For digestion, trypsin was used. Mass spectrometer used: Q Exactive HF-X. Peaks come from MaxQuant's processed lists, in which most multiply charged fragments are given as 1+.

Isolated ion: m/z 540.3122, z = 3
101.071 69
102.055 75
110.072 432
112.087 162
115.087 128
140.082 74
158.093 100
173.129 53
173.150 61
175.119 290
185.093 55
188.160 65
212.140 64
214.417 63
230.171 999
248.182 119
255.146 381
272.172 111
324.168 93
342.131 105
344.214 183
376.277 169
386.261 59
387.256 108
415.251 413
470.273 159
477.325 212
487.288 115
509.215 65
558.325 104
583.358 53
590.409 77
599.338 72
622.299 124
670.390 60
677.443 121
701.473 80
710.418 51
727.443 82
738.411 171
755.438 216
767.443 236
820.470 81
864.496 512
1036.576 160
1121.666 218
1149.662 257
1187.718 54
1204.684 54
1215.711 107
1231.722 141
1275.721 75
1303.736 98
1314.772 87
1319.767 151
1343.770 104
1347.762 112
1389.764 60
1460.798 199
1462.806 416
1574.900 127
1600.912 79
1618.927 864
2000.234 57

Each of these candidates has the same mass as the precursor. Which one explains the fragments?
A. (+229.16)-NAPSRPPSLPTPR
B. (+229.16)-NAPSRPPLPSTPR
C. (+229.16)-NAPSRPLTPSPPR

A
A count of matched b and y ions gives 16 for A, 12 for B and 11 for C.

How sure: secure
Assigned peaks: 230.171 [cleaved tag]; 1618.927 [precursor]; 864.496 [y8]; 415.251 [b2]; 255.146 [y2-NH3]; 175.119 [y1]; 1149.662 [b9]; 767.443 [y7]; 1121.666 [a9]; 755.438 [b5]; 344.214 [b1]; 738.411 [b5-NH3]; 112.087 [imm. R-NH3]; 1036.576 [b8]; 470.273 [y4]; 1319.767 [a11]; 1347.762 [b11]; 272.172 [y2]; 387.256 [a2]; 158.093 [y1-NH3]; 727.443 [a5]; 1275.721 [y12]; 599.338 [b4]; 670.390 [y6]; 1204.684 [y11]; 583.358 [y5]